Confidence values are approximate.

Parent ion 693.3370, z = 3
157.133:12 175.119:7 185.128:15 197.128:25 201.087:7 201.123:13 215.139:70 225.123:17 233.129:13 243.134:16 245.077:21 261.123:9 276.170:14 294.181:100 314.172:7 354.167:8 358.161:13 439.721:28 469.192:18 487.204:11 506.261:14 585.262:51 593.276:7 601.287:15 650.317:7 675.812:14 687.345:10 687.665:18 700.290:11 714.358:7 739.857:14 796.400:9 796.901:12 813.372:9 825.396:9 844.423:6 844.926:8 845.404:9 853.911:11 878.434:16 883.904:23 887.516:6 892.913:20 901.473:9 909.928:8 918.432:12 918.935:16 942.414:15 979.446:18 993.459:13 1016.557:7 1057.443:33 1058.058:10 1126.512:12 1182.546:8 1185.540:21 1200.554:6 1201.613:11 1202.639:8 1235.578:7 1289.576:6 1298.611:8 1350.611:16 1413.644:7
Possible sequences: {"ELEDLKDEIDSREPDFK": "99%"}
Elemental formula: C89H140N22O35; Calculated mass: 2076.9851 Da; Error: +1.9 ppm; Matched intensity: 59%; Observed mass: 2076.989 Da; Order not fixed by the main ion series: E8-I9, S11-E13, P14-D15, F16-K17
Ion assignments:
157.133 12 n/a
175.119 7 n/a
185.128 15 n/a
197.128 25 n/a
201.087 7 n/a
201.123 13 n/a
215.139 70 a2
225.123 17 b2-H2O
233.129 13 n/a
243.134 16 b2
245.077 21 int. ED
261.123 9 n/a
276.170 14 y2-H2O
294.181 100 y2
314.172 7 n/a
354.167 8 b3-H2O
358.161 13 int. LED
439.721 28 y7 2+
469.192 18 b4-H2O
487.204 11 b4
506.261 14 y4
585.262 51 n/a
593.276 7 n/a
601.287 15 n/a
650.317 7 y16 3+
675.812 14 y11 2+
687.345 10 n/a
687.665 18 precursor-NH3 3+
700.290 11 n/a
714.358 7 n/a
739.857 14 y12 2+
796.400 9 y13 2+
796.901 12 y13 2+ M+1
813.372 9 n/a
825.396 9 b7-H2O
844.423 6 n/a
844.926 8 n/a
845.404 9 y14-NH3 2+
853.911 11 y14 2+
878.434 16 y7
883.904 23 b15-H2O 2+
887.516 6 n/a
892.913 20 b15 2+
901.473 9 n/a
909.928 8 y15-NH3 2+
918.432 12 y15 2+
918.935 16 y15 2+ M+1
942.414 15 n/a
979.446 18 n/a
993.459 13 y8
1016.557 7 n/a
1057.443 33 n/a
1058.058 10 n/a
1126.512 12 n/a
1182.546 8 b10-H2O
1185.540 21 n/a
1200.554 6 b10
1201.613 11 n/a
1202.639 8 n/a
1235.578 7 y10
1289.576 6 n/a
1298.611 8 n/a
1350.611 16 y11
1413.644 7 n/a

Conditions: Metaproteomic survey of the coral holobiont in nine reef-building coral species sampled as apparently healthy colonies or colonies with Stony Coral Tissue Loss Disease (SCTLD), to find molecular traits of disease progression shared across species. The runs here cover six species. The sample: organism: Dichocoenia stokesii; material: coral nubbin (tissue with skeleton). Protease for the digest: trypsin. Mass spectrometer used: Orbitrap Fusion Lumos.